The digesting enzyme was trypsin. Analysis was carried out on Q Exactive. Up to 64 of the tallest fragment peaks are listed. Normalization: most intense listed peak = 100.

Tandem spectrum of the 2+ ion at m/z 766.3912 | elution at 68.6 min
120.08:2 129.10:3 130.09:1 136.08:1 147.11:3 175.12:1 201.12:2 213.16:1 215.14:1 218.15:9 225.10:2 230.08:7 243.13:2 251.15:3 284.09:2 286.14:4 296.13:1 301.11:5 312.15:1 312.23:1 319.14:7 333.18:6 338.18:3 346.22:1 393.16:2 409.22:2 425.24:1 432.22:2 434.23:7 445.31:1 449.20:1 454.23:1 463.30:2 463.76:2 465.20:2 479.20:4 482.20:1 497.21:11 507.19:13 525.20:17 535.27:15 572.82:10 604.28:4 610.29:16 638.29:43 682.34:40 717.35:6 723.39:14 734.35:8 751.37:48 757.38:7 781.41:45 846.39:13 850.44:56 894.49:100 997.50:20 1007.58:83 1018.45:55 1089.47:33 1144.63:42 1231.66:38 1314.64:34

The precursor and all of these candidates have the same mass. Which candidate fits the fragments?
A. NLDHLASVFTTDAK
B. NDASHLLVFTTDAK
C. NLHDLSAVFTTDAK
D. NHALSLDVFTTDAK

B, which is NDASHLLVFTTDAK. Matching the b and y ions to the spectrum gives 11 for A, 20 for B, 11 for C and 11 for D.

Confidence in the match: 99%
Assigned peaks: imm(F) (120.08), y1-H2O (129.10), y1-NH3 (130.09), y1 (147.11), y2-NH3 (201.12), int LV (213.16), y2 (218.15), int SH (225.10), b2 (230.08), int HL (251.15), b3-NH3 (284.09), int ASH (296.13), b3 (301.11), y3 (333.18), int SHL (338.18), int ASHL (409.22), y4 (434.23), int HLLV (463.30), int FTTD (465.20), a5 (497.21), b5-H2O (507.19), b5 (525.20), y5 (535.27), y10++ (572.82), a6 (610.29), b6 (638.29), y6 (682.34), b7-NH3 (734.35), b7 (751.37), p-H2O++ (757.38), y7 (781.41), b8 (850.44), y8 (894.49), b9 (997.50), y9 (1007.58), y10 (1144.63), y11 (1231.66), b12 (1314.64)